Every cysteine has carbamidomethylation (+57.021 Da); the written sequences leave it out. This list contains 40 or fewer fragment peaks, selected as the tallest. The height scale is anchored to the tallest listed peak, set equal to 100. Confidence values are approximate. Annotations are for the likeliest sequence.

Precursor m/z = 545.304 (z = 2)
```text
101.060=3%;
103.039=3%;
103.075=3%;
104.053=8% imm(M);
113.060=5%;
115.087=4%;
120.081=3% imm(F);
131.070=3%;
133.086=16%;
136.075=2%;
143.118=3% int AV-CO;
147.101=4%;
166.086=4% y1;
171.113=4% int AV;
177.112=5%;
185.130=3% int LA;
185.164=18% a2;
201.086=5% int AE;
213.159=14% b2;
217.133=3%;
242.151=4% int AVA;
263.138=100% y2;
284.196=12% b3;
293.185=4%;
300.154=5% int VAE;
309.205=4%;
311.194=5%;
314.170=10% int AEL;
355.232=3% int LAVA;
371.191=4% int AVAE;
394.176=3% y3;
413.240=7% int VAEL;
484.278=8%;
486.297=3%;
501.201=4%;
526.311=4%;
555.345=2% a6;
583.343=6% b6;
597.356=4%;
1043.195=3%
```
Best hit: VLAVAELMPF
Assignment confidence: confident
Not ruled out: -
Mods: none | Chemical formula: C52H84N10O13S | Matched intensity: 71% | Residues whose order the peaks leave open: V1-L2, V4-E6

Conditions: Digest: trypsin. Fragmentation by HCD; spectra measured on Q Exactive HF.